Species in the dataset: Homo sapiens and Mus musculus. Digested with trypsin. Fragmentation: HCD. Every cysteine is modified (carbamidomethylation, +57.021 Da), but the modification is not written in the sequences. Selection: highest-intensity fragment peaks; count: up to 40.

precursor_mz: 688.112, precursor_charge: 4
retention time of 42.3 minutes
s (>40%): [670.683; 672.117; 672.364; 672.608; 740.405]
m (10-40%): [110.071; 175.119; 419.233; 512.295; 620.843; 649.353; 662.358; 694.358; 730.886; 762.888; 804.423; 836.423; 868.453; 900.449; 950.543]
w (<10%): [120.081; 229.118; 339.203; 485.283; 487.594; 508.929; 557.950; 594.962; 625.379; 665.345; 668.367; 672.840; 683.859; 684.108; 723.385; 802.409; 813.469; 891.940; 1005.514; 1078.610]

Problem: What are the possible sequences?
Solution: RNAAVIDPLQFHM[+15.9949]GVDRPGVTNVAR (confidence 99%)

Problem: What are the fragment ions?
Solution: 175.119 (y1), 485.283 (y9++), 620.843 (y12++), 694.358 (y13++), 762.888 (y14++), 508.929 (y14+++), 836.423 (y15++), 557.950 (y15+++), 900.449 (y16++), 1005.514 (y18++), 670.683 (y18+++), 512.295 (b5), 625.379 (b6), 740.405 (b7), 419.233 (b8++), 950.543 (b9), 1078.610 (b10), 802.409 (b22+++), 662.358 (y13-CH4SO++), 730.886 (y14-CH4SO++), 804.423 (y15-CH4SO++), 868.453 (y16-CH4SO++), 891.940 (y16-NH3++), 723.385 (b7-NH3), 672.117 (precursor-CH4SO++++), 683.859 (precursor-NH3++++), 229.118 (int ID), 339.203 (int PLQ), 110.071 (imm. H), 120.081 (imm. F), 672.364 (precursor-CH4SO++++ isotope), 684.108 (precursor-NH3++++ isotope)

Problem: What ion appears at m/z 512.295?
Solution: The ion b5 gives the peak at m/z 512.295; it corresponds to the first 5 residues (RNAAV), charge 1+.

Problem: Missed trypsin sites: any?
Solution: 1 found, after R1.